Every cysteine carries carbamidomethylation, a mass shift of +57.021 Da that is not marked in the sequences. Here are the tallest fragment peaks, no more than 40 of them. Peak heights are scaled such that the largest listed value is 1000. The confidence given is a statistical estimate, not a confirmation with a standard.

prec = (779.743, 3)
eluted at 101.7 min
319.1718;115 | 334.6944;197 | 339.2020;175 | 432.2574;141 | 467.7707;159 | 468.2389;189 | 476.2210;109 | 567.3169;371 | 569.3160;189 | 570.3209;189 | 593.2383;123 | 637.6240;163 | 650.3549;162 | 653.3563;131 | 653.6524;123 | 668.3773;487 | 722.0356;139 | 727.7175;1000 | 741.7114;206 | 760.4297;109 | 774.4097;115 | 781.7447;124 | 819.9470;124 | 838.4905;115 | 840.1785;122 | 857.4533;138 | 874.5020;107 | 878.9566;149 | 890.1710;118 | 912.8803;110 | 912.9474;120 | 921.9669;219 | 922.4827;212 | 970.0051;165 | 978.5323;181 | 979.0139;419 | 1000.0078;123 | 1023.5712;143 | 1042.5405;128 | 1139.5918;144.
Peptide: GVPQIEVTFDIDANGIVHVSAR (0.90)
Formula: C103H165N29O33
Calculated mass: 2336.2125 Da
Explained intensity: 50%
Bond coverage: 10 of 21
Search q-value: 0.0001
Peak assignments:
432.2574 → y4
569.3160 → y5
668.3773 → y6
334.6944 → y6²⁺
838.4905 → y8
1023.5712 → y10
857.4533 → y16²⁺
921.9669 → y17²⁺
978.5323 → y18²⁺
1042.5405 → y19²⁺
727.7175 → y20³⁺
467.7707 → y9-H2O²⁺
970.0051 → y18-NH3²⁺
339.2020 → internal PQI
567.3169 → internal PQIEV

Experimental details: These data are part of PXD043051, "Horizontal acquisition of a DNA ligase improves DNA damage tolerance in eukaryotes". Species of origin: Adineta vaga. Sample conditions: material: whole animal soluble protein extract. The digestion used trypsin. Run on timsTOF Pro.